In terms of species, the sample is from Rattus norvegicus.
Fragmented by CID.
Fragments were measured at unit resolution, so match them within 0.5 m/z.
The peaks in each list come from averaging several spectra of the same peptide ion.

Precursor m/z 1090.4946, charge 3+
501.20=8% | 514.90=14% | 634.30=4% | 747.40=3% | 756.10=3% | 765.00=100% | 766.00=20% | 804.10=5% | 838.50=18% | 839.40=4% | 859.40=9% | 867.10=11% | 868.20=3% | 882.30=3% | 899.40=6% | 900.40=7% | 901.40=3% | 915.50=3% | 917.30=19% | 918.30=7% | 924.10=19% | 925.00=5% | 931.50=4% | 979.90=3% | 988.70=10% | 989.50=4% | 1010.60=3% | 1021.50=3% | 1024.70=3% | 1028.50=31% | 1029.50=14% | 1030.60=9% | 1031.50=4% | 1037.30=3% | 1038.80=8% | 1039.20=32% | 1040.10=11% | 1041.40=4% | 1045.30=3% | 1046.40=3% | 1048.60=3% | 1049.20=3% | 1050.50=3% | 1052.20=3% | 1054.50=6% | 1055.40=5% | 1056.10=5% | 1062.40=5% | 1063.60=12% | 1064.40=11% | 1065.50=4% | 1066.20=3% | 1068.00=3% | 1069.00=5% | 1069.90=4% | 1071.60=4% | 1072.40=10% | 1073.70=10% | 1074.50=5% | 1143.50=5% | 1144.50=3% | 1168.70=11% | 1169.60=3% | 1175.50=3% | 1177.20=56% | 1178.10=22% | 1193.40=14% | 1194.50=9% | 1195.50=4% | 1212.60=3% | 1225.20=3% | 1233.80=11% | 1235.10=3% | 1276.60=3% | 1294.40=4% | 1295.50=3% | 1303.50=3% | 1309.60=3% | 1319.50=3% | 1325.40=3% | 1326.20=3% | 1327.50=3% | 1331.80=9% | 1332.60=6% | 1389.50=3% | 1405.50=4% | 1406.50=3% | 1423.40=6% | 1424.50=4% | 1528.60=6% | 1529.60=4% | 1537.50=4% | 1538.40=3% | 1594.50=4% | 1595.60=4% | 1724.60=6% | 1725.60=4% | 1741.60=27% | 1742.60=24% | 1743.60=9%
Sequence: DTYNNPVIYITENGFPQC(cam)DPPSLDDTQR
Certainty: 99%
Calculated monoisotopic mass: 3268.4619 Da
Order not fixed by the main ion series: D1-N5, P6-V7, Y9-I10, P16-Q17, P20-L23, D24-R28
Marked peaks:
y4-H2O 501.20
y9²⁺ 514.90
y5 634.30
y13²⁺ 765.00
b7 804.10
y14²⁺ 838.50
y15²⁺ 867.10
b8 917.30
b8 isotope 918.30
y16²⁺ 924.10
y17²⁺ 988.70
y9 1028.50
y9 isotope 1029.50
y18²⁺ 1039.20
b9-H2O 1062.40
y10 1143.50
y10 isotope 1144.50
b10-H2O 1175.50
y20²⁺ 1177.20
b10 1193.40
b10 isotope 1194.50
y21²⁺ 1233.80
b11 1294.40
b11 isotope 1295.50
y11 1303.50
y23²⁺ 1331.80
b12-H2O 1405.50
b12 1423.40
y13 1528.60
y13 isotope 1529.60
b13 1537.50
b13 isotope 1538.40
b14 1594.50
b14 isotope 1595.60
b15 1741.60
b15 isotope 1742.60